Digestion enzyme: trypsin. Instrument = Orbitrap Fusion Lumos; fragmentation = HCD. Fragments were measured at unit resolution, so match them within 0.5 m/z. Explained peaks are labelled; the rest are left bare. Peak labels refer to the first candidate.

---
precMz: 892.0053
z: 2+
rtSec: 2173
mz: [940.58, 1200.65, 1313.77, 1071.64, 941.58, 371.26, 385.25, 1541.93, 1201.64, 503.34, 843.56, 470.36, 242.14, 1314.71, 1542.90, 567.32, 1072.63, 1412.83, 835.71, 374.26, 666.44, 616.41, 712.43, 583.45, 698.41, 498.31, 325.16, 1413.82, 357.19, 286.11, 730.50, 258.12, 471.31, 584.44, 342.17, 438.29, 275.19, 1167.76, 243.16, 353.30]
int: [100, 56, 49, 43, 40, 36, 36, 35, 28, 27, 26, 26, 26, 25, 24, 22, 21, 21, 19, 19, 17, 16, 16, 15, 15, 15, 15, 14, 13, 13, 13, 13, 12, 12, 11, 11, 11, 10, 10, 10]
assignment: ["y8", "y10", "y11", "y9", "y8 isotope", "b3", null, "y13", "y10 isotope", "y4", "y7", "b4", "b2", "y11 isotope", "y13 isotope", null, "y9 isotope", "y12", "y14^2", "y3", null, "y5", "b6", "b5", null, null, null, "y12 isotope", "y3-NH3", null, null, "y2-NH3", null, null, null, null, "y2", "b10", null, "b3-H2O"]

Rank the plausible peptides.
{"IKEVIEMPNLIEVQK": 0.99}